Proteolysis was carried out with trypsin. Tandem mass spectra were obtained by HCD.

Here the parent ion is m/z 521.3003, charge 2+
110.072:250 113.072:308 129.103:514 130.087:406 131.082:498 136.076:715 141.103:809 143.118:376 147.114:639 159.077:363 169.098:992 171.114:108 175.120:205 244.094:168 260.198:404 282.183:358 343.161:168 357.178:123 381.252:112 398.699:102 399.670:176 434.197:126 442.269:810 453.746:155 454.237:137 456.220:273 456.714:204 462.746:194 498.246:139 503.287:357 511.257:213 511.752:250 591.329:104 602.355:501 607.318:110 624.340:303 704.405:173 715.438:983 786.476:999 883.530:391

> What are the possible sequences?
GTPALVNEIK 0.99

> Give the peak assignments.
- y1, 147.114
- y2, 260.198
- y4, 503.287
- y5, 602.355
- y6, 715.438
- y7, 786.476
- y8, 883.530
- y8++, 442.269
- b2, 159.077
- y1-H2O, 129.103
- y1-NH3, 130.087
- a2, 131.082
- PA-CO internal, 141.103
- PA internal, 169.098
- NE internal, 244.094
- PAL internal, 282.183
- VNE internal, 343.161
- NEI internal, 357.178
- PALV internal, 381.252
- PALVNE internal, 624.340

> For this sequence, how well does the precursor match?
The calculated m/z comes out at 521.3006, for an error of -0.5 ppm.

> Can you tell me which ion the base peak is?
It is y7 at m/z 786.476: the last 7 residues (ALVNEIK), charge 1+.

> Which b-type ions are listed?
b2.

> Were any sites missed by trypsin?
Zero missed sites.